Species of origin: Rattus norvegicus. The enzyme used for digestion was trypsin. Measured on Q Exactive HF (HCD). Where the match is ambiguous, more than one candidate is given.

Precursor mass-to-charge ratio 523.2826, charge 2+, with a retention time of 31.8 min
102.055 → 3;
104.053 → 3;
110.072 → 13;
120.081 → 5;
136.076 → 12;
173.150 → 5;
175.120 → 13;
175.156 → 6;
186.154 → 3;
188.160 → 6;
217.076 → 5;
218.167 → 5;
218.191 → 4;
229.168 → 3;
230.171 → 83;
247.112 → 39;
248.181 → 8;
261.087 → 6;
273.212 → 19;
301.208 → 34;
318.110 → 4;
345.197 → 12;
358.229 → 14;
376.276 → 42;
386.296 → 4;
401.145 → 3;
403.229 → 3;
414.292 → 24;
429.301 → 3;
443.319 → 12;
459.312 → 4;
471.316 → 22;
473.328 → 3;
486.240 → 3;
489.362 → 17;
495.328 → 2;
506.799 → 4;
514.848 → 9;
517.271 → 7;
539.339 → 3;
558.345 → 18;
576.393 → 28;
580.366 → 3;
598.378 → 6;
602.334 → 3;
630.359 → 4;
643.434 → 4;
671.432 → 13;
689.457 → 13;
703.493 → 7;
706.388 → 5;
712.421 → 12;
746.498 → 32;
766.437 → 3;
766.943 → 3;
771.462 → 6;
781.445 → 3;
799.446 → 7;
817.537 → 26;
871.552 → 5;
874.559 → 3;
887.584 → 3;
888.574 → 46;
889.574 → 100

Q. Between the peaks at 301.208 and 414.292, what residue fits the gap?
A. Subtraction gives 113.084, which matches the residue mass of leucine or isoleucine (L/I) (113.084).

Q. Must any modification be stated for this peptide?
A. Yes, record a TMT 6/10/11-plex tag on the N-terminus.

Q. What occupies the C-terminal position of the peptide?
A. Methionine [M].

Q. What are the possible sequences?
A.
1. [+229.1629]-ALPSNSPM (prob. 95%)

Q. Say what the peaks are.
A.
  247.112 y2
  301.208 b1
  414.292 b2
  598.378 b4
  712.421 b5
  799.446 b6
  580.366 b4-H2O
  781.445 b6-H2O
  273.212 a1
  386.296 a2
  771.462 a6
  104.053 imm(M)
  230.171 cleaved tag